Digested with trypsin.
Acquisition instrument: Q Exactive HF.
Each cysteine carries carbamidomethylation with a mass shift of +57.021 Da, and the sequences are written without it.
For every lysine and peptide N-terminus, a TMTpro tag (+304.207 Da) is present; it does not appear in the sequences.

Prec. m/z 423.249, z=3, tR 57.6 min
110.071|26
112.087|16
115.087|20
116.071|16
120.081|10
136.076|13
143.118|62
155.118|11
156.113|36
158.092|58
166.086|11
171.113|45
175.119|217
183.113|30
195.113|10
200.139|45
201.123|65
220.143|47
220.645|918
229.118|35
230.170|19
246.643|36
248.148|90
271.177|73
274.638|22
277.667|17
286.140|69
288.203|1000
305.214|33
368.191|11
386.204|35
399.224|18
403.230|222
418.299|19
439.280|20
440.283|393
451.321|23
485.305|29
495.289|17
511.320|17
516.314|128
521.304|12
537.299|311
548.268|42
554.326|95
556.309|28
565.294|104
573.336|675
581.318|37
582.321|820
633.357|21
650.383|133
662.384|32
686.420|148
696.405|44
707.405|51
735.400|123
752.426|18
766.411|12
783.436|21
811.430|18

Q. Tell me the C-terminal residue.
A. R, that is, arginine.

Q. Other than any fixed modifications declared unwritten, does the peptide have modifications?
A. None.

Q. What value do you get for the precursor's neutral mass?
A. Neutral mass = 3 × (m/z − 1.00728) = 1266.725 Da.

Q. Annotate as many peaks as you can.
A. 175.119 y1 +R | 288.203 y2 +L | 403.230 y3 +D | 516.314 y4 +L | 573.336 y5 +G | 686.420 y6 +L | 582.321 b2 +YN | 752.426 b4 +LG | 158.092 y1-NH3 | 271.177 y2-NH3 | 386.204 y3-NH3 | 556.309 y5-NH3 | 783.436 y7-NH3 | 565.294 b2-NH3 | 735.400 b4-NH3 | 440.283 a1 | 554.326 a2 | 143.118 int(LG-CO) | 171.113 int(LG) | 201.123 int(LD-CO) | 229.118 int(LD) | 286.140 int(GLD) | 399.224 int(LGLD) | 112.087 immonium R-NH3 | 136.076 immonium Y | 305.214 cleaved tag

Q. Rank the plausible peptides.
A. YNLGLDLR
Posterior probability: 99%
Runners-up: n/a

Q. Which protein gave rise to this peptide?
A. Glutamate dehydrogenase 1, mitochondrial (Glud1, P10860), residues 528 to 535; the same sequence is also encoded elsewhere (other genes: 1).